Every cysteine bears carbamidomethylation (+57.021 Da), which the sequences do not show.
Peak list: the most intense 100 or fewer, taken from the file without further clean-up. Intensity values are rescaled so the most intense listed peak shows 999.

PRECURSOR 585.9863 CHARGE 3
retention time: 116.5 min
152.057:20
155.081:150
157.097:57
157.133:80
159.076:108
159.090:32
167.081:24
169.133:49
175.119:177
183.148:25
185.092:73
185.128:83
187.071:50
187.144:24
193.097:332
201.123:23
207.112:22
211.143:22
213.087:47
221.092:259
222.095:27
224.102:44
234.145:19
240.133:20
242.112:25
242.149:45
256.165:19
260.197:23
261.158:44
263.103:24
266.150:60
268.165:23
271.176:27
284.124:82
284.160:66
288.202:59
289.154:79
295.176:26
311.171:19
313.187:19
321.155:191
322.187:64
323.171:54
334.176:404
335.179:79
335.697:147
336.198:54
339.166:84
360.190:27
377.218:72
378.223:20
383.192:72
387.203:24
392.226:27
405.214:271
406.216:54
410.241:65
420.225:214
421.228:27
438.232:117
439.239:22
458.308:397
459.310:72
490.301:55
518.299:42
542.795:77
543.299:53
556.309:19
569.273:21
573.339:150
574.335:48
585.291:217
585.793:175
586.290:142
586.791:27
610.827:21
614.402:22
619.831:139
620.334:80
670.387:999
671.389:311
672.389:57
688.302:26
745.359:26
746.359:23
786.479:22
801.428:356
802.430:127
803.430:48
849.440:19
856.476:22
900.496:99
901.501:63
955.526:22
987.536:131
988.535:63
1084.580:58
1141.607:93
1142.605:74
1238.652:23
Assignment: GYLAIPGPSVMPDAVLR (high)
Backbone bonds with an ion: 14 of 16
Protein match: Serine--glyoxylate transaminase, putative (SPO3029, Q5LP23)
Residues: 12-28
Protein's organism: Ruegeria pomeroyi
Order not shown by the fragments: G1-Y2, A14-V15
Peaks accounted for: 175.119 is y1 | 288.202 is y2 | 458.308 is y4 | 573.339 is y5 | 670.387 is y6 | 335.697 is y6^2+ | 801.428 is y7 | 900.496 is y8 | 987.536 is y9 | 1084.580 is y10 | 542.795 is y10^2+ | 1141.607 is y11 | 1238.652 is y12 | 619.831 is y12^2+ | 221.092 is b2 | 334.176 is b3 | 405.214 is b4 | 518.299 is b5 | 955.526 is b10 | 271.176 is y2-NH3 | 556.309 is y5-NH3 | 610.827 is y12-H2O^2+ | 387.203 is b4-H2O | 193.097 is a2 | 377.218 is a4 | 490.301 is a5 | 155.081 is int PG | 157.097 is int PS-CO | 157.133 is int LA-CO | 159.076 is int DA-CO | 167.081 is int PS-H2O | 183.148 is int IP-CO | 185.092 is int PS | 185.128 is int LA | 187.071 is int DA | 211.143 is int IP | 213.087 is int PD | 224.102 is int GPS-H2O | 242.112 is int GPS | 266.150 is int PSV-H2O | 268.165 is int IPG | 284.124 is int PDA | 284.160 is int PSV | 339.166 is int PGPS | 383.192 is int PDAV | 438.232 is int PGPSV | 569.273 is int PGPSVM | 222.095 is b2 isotope | 335.179 is b3 isotope | 336.198 is y6^2+ isotope | 378.223 is a4 isotope | 406.216 is b4 isotope | 439.239 is int PGPSV isotope | 459.310 is y4 isotope | 543.299 is y10^2+ isotope | 620.334 is y12^2+ isotope | 671.389 is y6 isotope | 672.389 is y6 2nd isotope | 802.430 is y7 isotope | 803.430 is y7 2nd isotope | 901.501 is y8 isotope | 988.535 is y9 isotope | 1142.605 is y11 isotope

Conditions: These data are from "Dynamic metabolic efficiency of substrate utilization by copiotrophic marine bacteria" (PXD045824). Organisms in this study: Alteromonas macleodii and Ruegeria pomeroyi DSS-3. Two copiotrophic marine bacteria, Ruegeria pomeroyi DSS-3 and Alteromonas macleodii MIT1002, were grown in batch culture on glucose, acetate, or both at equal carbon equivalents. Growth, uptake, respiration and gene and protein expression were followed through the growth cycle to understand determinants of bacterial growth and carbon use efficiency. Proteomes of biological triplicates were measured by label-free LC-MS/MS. The digestion used trypsin. For these measurements the instrument was Orbitrap Fusion.